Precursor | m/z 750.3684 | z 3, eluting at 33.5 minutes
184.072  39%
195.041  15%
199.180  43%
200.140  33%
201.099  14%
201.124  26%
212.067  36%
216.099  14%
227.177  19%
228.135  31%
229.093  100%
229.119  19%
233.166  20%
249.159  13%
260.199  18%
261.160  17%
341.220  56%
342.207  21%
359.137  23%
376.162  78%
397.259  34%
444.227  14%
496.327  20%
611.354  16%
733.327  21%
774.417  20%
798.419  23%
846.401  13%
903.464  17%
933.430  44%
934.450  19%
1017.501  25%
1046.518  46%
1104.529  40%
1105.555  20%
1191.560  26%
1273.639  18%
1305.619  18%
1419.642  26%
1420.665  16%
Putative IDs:
1. NNFLLDINNSSNEYDVHLK [99%]
Modified residues: none | Calculated monoisotopic mass: 2248.0760 Da | Matched intensity: 65% | Cleavages seen: 13 of 18 | Residues whose order the peaks leave open: L4-I7, L18-K19
Labelled peaks: 260.20 = y(2) | 397.26 = y(3) | 496.33 = y(4) | 611.35 = y(5) | 774.42 = y(6) | 903.46 = y(7) | 1017.50 = y(8) | 1104.53 = y(9) | 1191.56 = y(10) | 1305.62 = y(11) | 1419.64 = y(12) | 229.09 = b(2) | 376.16 = b(3) | 212.07 = b(2)-NH3 | 359.14 = b(3)-NH3 | 201.10 = a(2) | 199.18 = int(LL-CO) | 200.14 = int(IN-CO) | 201.12 = int(LD-CO) | 227.18 = int(LL) | 228.14 = int(IN) | 229.12 = int(LD) | 233.17 = int(FL-CO) | 261.16 = int(FL)

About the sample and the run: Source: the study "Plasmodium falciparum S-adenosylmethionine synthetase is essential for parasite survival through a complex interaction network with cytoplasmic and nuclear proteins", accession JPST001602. Experimental condition: organism: Plasmodium falciparum; strain: NF54; extract: streptavidin pull-down of biotinylated proteins; method: nanoLC-MS/MS Orbitrap Exploris 480 DDA positive mode. The proteins were cleaved with trypsin. Fragmentation type: HCD.